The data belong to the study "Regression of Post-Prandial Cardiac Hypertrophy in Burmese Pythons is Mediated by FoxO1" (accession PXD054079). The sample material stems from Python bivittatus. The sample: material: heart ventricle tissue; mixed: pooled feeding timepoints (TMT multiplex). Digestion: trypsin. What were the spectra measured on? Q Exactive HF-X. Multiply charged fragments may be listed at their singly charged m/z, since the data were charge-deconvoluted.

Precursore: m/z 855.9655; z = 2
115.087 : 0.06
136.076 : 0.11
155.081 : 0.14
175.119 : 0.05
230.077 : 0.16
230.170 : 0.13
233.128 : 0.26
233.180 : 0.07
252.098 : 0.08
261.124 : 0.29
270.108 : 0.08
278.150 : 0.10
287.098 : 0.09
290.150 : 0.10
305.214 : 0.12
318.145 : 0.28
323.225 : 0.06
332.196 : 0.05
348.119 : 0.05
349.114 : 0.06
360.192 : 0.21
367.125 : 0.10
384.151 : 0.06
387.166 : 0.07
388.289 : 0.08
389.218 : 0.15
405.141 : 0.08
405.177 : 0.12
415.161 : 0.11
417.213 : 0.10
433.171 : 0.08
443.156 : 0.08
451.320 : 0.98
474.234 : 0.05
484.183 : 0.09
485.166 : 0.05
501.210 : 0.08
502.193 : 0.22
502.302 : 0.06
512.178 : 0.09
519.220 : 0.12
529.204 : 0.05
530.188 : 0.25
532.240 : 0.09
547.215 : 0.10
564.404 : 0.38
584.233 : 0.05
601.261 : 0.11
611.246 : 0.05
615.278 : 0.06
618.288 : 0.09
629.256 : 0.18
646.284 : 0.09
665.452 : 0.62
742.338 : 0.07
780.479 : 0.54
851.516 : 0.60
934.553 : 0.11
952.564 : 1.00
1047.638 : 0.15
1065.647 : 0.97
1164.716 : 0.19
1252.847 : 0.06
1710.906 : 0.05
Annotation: 451.320 -> y1 | 564.404 -> y2 | 665.452 -> y3 | 780.479 -> y4 | 851.516 -> y5 | 952.564 -> y6 | 1065.647 -> y7 | 1164.716 -> y8 | 230.077 -> b2 | 287.098 -> b3 | 384.151 -> b4 | 547.215 -> b5 | 646.284 -> b6 | 934.553 -> y6-18 | 1047.638 -> y7-18 | 367.125 -> b4-17 | 529.204 -> b5-18 | 530.188 -> b5-17 | 629.256 -> b6-17 | 742.338 -> b7-17 | 519.220 -> a5 | 618.288 -> a6 | 155.081 -> internal GP | 233.128 -> internal PY-28 | 261.124 -> internal PY | 270.108 -> internal DGP | 318.145 -> internal GPY | 360.192 -> internal PYV | 417.213 -> internal GPYV | 433.171 -> internal DGPY | 136.076 -> immonium Y | 305.214 -> cleaved tag
Candidate: NDGPYVLTADTLK(+304.21)
Probability correct: 99%
Modified residues: a TMTpro tag on K13; Calculated monoisotopic mass: 1709.9161 Da; Matched intensity: 77%; Cleavages seen: 11 of 12; Protein match: Collagen alpha-3(VI) chain isoform X1 (COL6A3, A0A9F5IM57); Residues: 1711-1723; Protein's organism: Python bivittatus; Observed mass: 1709.916 Da; Order taken from the database: N1-D2